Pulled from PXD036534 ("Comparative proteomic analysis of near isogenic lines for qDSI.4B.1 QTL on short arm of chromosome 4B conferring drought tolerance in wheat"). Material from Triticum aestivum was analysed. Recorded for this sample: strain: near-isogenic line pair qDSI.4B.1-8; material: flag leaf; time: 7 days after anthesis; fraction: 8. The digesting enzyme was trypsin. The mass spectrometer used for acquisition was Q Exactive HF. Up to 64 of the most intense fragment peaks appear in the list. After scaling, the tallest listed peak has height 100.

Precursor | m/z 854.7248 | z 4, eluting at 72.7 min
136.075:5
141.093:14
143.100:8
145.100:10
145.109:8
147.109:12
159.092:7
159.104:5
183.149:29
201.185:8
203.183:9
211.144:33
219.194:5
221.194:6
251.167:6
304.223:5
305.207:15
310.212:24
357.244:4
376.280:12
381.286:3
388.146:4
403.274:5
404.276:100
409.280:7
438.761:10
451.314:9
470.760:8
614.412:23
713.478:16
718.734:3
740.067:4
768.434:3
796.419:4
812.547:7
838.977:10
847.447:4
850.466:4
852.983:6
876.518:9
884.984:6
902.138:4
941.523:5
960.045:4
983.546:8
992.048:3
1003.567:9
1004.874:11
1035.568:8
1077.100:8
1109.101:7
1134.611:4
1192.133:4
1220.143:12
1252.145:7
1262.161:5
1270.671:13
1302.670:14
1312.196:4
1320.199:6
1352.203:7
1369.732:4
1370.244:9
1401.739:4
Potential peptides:
  (itraq8)-VPIVVTGNDFSTLYAPLIRDGRM(ox)EK(itraq8), 99%
Mods: an iTRAQ 8-plex tag on the N-terminus, oxidation on M23 and an iTRAQ 8-plex tag on K25
Formula: C139[13C]14H251N39[15N]2O44S
Monoisotopic mass: 3414.8795 Da
Precursor mass error: -2.7 ppm
Share of listed intensity explained: 72%
Bonds covered: 12 of 24
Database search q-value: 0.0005
Observed mass: 3414.870 Da
Order not fixed by the main ion series: P2-I3, G7-D9, Y14-D20, G21-E24
Assignments:
136.075:5 imm(Y)
141.093:14 ?
143.100:8 ?
145.100:10 ?
145.109:8 ?
147.109:12 ?
159.092:7 ?
159.104:5 ?
183.149:29 internal-PI-CO
201.185:8 ?
203.183:9 ?
211.144:33 internal-PI
219.194:5 ?
221.194:6 ?
251.167:6 ?
304.223:5 ?
305.207:15 ?
310.212:24 internal-PIV
357.244:4 ?
376.280:12 a1
381.286:3 ?
388.146:4 internal-TGND
403.274:5 ?
404.276:100 b1
409.280:7 internal-PIVV
438.761:10 y5-CH4SO^2
451.314:9 y1
470.760:8 y5^2
614.412:23 b3
713.478:16 b4
718.734:3 ?
740.067:4 ?
768.434:3 ?
796.419:4 ?
812.547:7 b5
838.977:10 ?
847.447:4 ?
850.466:4 precursor-NH3^4
852.983:6 y12-CH4SO^2
876.518:9 y5-CH4SO
884.984:6 y12^2
902.138:4 ?
941.523:5 y13^2
960.045:4 y14-CH4SO^2
983.546:8 y14-NH3^2
992.048:3 y14^2
1003.567:9 y15-CH4SO^2
1004.874:11 y24^3
1035.568:8 y15^2
1077.100:8 y16-CH4SO^2
1109.101:7 y16^2
1134.611:4 ?
1192.133:4 ?
1220.143:12 y19-CH4SO^2
1252.145:7 y19^2
1262.161:5 ?
1270.671:13 y20-CH4SO^2
1302.670:14 y20^2
1312.196:4 ?
1320.199:6 y21-CH4SO^2
1352.203:7 y21^2
1369.732:4 y22-CH4SO^2
1370.244:9 y22-CH4SO^2 isotope
1401.739:4 y22^2